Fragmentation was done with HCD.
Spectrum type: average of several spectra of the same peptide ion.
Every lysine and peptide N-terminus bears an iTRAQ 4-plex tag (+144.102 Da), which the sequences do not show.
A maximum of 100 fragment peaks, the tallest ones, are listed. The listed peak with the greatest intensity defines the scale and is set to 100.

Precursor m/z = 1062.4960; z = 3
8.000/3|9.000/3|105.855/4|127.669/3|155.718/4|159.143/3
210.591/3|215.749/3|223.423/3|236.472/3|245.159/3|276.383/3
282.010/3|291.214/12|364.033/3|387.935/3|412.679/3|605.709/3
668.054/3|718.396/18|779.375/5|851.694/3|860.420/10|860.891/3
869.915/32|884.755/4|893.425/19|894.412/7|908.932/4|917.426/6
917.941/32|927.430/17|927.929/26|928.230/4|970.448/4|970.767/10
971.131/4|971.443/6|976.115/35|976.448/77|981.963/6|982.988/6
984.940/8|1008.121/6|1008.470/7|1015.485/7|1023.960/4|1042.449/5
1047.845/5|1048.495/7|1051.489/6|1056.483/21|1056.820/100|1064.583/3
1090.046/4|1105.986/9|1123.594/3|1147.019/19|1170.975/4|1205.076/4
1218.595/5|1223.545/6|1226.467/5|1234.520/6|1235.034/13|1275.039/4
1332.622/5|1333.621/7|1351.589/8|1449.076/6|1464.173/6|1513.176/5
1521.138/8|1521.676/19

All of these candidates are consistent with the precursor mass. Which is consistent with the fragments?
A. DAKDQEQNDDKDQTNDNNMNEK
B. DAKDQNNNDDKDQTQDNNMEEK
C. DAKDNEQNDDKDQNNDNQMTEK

Answer: A

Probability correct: 0.99
Annotation:
291.214,y1
718.396,b4
779.375,y5
860.420,b11(2+)
860.891,y12-18(2+)
869.915,y12(2+)
893.425,y6
908.932,b12-18(2+)
917.941,b12(2+)
927.430,y13(2+)
927.929,y13(2+)+i
976.115,y21(3+)
976.448,y14-17(2+)
981.963,b13(2+)
984.940,y14(2+)
1008.470,y7
1023.960,b14-17(2+)
1056.483,precursor-18(3+)
1056.820,precursor-17(3+)
1105.986,y16(2+)
1147.019,b16(2+)
1223.545,y9
1234.520,y18(2+)
1235.034,y18(2+)+i
1332.622,b9
1333.621,b9+i
1351.589,y10